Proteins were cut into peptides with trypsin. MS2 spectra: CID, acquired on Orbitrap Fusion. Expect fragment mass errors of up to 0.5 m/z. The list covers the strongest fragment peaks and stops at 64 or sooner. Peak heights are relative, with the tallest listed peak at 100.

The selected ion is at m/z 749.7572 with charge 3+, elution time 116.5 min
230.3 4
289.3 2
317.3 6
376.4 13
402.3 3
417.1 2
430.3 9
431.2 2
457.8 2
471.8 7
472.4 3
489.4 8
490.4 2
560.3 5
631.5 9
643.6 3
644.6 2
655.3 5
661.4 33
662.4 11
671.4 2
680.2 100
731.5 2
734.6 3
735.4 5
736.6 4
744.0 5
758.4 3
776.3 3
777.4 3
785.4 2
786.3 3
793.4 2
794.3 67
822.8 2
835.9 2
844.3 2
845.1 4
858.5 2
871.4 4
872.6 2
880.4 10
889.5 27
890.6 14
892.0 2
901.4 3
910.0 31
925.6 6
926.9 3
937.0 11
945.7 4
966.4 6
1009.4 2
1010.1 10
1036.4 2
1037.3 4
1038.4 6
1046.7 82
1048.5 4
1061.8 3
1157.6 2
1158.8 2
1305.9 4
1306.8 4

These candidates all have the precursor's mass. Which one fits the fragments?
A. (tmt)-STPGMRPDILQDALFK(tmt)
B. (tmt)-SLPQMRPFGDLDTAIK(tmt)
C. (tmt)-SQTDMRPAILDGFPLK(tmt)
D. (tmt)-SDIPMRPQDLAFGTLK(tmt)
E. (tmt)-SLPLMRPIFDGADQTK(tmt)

Option B: (tmt)-SLPQMRPFGDLDTAIK(tmt).

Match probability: 0.99
Identified fragments: b10++ at 680.2, b12++ at 794.3, y4 at 661.4, y14++ at 910.0, y6 at 889.5, y6 isotope at 890.6, y1 at 376.4, y4 isotope at 662.4, b15++ at 937.0, b14++ at 880.4, b2 at 430.3, y2 at 489.4, b6++ at 471.8, b1 at 317.3, y3 at 560.3, b4 at 655.3, y5 at 776.3, a2 at 402.3, b5 at 786.3, b2 isotope at 431.2, y2 isotope at 490.4